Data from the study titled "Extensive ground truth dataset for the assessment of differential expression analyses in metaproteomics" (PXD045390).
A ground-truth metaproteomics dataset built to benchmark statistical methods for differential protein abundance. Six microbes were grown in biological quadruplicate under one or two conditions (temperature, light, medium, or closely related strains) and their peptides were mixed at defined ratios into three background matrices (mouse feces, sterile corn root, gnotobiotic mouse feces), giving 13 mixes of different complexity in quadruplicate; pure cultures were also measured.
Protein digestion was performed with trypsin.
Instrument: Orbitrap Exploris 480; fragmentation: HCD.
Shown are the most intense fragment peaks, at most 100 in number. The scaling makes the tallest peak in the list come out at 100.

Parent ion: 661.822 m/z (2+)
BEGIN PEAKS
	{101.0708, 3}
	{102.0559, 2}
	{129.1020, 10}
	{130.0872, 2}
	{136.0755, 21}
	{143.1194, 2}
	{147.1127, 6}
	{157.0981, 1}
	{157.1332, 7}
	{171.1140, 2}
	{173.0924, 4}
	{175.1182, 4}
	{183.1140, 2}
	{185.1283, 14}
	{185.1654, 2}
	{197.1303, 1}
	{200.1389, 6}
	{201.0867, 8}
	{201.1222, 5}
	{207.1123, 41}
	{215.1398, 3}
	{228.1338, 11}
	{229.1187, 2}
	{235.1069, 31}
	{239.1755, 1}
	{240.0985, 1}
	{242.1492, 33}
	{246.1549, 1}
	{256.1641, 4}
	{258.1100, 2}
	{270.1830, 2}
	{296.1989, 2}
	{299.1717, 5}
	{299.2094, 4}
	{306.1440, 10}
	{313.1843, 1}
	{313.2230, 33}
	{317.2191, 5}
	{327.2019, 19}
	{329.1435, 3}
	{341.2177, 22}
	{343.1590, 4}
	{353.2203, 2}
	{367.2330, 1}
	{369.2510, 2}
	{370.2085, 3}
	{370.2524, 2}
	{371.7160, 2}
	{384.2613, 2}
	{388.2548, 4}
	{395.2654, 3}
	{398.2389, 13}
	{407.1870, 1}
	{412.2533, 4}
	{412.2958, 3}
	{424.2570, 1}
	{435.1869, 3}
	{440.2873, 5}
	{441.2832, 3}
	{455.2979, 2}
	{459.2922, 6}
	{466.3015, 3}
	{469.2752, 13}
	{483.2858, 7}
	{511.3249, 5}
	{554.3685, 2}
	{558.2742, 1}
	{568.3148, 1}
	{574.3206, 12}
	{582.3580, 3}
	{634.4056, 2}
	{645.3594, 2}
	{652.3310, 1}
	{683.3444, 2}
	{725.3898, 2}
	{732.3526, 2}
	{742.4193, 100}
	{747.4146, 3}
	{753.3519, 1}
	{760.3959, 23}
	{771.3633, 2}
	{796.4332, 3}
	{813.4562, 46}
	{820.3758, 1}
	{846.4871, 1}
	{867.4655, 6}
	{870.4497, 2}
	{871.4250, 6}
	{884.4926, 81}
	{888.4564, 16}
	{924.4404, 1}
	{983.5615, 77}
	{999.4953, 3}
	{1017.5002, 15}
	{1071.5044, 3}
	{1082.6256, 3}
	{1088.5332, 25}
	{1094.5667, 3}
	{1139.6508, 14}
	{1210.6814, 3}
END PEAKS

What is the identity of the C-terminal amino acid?
Lysine (K)

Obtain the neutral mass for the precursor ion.
1321.629 Da, obtained as 2 × (m/z − 1.00728).

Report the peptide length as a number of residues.
12 residues.

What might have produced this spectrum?
AYAEQWDAAGLK
ID confidence: 0.99
Also possible: none found

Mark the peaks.
101.07 = imm(Q), 102.06 = imm(E), 129.10 = y1-H2O, 130.09 = y1-NH3, 136.08 = imm(Y), 147.11 = y1, 207.11 = a2, 235.11 = b2, 258.11 = int(DAA), 299.21 = y3-H2O, 306.14 = b3, 313.18 = int(AAGL), 317.22 = y3, 329.14 = int(AEQ), 388.25 = y4, 435.19 = b4, 459.29 = y5, 574.32 = y6, 760.40 = y7, 870.45 = y8-H2O, 871.43 = y8-NH3, 888.46 = y8, 999.50 = y9-H2O, 1017.50 = y9, 1071.50 = y10-NH3, 1088.53 = y10
Probably co-isolated: IAGVVAAPASQLAR, charge 2, m/z 662.39; its peaks: 175.12 = y1, 185.13 = b2, 242.15 = b3, 246.15 = y2, 341.22 = b4, 440.29 = b5, 511.32 = b6, 582.36 = b7, 742.42 = y7, 813.46 = y8, 884.49 = y9, 983.56 = y10, 1082.63 = y11, 1139.65 = y12, 1210.68 = y13